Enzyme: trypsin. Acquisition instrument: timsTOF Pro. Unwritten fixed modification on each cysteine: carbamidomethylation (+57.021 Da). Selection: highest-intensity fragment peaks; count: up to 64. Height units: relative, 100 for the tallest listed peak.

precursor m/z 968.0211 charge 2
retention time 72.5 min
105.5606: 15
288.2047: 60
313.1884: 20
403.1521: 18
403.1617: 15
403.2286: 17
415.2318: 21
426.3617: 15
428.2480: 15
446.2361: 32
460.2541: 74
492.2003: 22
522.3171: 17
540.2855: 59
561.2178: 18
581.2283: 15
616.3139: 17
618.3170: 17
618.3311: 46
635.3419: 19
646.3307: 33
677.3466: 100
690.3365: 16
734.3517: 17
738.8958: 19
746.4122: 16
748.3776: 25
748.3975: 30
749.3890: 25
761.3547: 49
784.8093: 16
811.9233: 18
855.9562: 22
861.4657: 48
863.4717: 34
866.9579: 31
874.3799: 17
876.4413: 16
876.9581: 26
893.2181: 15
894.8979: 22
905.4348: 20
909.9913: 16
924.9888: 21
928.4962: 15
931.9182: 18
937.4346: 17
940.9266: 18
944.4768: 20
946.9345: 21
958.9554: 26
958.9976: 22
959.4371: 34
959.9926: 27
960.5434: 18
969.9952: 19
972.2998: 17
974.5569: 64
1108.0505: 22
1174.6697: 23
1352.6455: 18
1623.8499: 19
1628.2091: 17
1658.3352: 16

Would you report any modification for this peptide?
No, none.

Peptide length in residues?
Its length is 16 residues.

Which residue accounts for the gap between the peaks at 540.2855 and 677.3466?
The distance between the peaks is 137.0611, which fits the residue mass of histidine (H), 137.0589.

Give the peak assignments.
677.3466: y5, 974.5569: y8, 288.2047: y2, 540.2855: y4, 861.4657: y7, 866.9579: y14-H2O++, 748.3776: y6, 1174.6697: y10, 944.4768: b8-NH3, 811.9233: y13++, 403.2286: y3

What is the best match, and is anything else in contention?
ALKFWDSIILAHHDLR (prob. 90%)

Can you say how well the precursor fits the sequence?
Against the calculated m/z of 968.0336, the error is -12.9 ppm.

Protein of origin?
Peptidase M60 domain-containing protein (XAT740_LOCUS6137, A0A813X1X7, Adineta ricciae), residues 458 to 473.